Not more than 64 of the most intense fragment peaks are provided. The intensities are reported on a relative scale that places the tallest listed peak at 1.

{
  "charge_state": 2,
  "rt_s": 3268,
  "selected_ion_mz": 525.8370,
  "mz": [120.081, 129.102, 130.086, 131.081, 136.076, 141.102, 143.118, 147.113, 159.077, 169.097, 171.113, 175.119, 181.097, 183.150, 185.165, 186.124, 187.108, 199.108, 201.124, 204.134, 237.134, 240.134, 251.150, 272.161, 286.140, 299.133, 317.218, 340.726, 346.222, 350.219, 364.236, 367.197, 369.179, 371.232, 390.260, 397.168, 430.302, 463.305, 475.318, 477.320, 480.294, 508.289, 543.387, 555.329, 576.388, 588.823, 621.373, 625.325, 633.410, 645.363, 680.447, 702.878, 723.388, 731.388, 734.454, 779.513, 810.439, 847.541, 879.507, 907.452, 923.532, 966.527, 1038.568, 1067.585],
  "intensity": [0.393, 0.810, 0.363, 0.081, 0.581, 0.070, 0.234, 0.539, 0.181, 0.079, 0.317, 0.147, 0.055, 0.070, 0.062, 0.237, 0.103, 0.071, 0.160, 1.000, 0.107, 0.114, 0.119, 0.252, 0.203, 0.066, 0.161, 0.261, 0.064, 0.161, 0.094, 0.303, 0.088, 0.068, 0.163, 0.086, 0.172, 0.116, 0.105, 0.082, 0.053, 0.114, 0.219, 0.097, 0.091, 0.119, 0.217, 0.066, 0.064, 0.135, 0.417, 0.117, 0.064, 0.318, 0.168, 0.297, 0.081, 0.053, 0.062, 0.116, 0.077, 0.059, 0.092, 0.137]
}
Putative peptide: TGIVHLLIGK
Confidence in the match: 0.99
Alternative assignments: nothing close
Calculated monoisotopic mass: 1049.6597 Da
Precursor error: -0.3 ppm
Order not fixed by the main ion series: none
Labelled peaks:
129.10: y1-H2O
130.09: y1-NH3
131.08: a2
143.12: internal-GI-CO
147.11: y1
159.08: b2
171.11: internal-GI
186.12: y2-H2O
187.11: y2-NH3
204.13: y2
237.13: internal-VH
251.15: internal-HL
272.16: b3
317.22: y3
340.73: y6^2
350.22: internal-IVH
364.24: internal-HLL
371.23: b4
390.26: y7^2
430.30: y4
463.31: internal-IVHL
475.32: y9^2
477.32: internal-HLLI
480.29: a5
508.29: b5
543.39: y5
621.37: b6
680.45: y6
734.45: b7
779.51: y7
847.54: b8

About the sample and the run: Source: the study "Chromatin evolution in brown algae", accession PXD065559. Protease for the digest: trypsin. Fragmented by HCD.